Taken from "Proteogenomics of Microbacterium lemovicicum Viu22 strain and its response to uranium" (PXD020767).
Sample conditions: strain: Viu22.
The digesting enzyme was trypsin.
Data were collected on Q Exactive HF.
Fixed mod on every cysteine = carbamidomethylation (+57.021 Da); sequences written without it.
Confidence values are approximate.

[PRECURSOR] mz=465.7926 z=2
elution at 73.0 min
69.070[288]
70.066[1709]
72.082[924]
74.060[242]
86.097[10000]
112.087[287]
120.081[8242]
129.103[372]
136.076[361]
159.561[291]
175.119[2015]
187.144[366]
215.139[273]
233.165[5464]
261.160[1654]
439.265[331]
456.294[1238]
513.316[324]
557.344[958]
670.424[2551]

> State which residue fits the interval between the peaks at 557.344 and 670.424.
With a residue mass of 113.084, leucine or isoleucine (L/I) matches the gap of 113.080.

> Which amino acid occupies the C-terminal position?
R (arginine).

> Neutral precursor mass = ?
929.571 Da, i.e. (m/z − 1.00728) × 2.

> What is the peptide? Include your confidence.
FIITPLAR, 0.99

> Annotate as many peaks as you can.
imm. P: 70.066
imm. T: 74.060
imm. L/I: 86.097
imm. R-NH3: 112.087
imm. F: 120.081
y1: 175.119
internal IT-CO: 187.144
internal IT: 215.139
a2: 233.165
b2: 261.160
y4-NH3: 439.265
y4: 456.294
y5: 557.344
y6: 670.424